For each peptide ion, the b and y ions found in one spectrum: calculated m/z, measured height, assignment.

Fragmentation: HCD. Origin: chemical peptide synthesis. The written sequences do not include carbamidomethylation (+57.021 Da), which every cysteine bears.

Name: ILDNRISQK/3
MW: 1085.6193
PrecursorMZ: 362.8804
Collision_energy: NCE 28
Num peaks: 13
147.113 360 y1
227.175 50 b2
275.171 40 y2
362.203 100 y3
363.219 40 b6^2
373.219 509 y6^2
430.733 599 y7^2
475.287 30 y4
487.275 999 y8^2
612.346 60 b5
631.389 20 y5
745.432 290 y6
860.458 120 y7

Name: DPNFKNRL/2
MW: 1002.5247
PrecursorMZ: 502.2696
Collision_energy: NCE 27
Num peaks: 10
213.087 20 b2
327.130 30 b3
339.208 10 y5^2
396.230 80 y6^2
402.246 50 y3
444.756 999 y7^2
474.198 10 b4
530.341 90 y4
677.409 120 y5
791.452 70 y6

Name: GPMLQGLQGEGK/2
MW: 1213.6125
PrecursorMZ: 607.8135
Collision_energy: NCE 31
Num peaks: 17
147.113 200 y1
155.081 589 b2
204.134 210 y2
286.122 519 b3
333.177 50 y3
390.198 300 y4
399.206 170 b4
518.257 180 y5
527.265 60 b5
579.303 100 y11^2
631.341 100 y6
688.362 999 y7
697.370 20 b7
816.421 500 y8
929.505 619 y9
1060.546 280 y10
1068.514 20 b11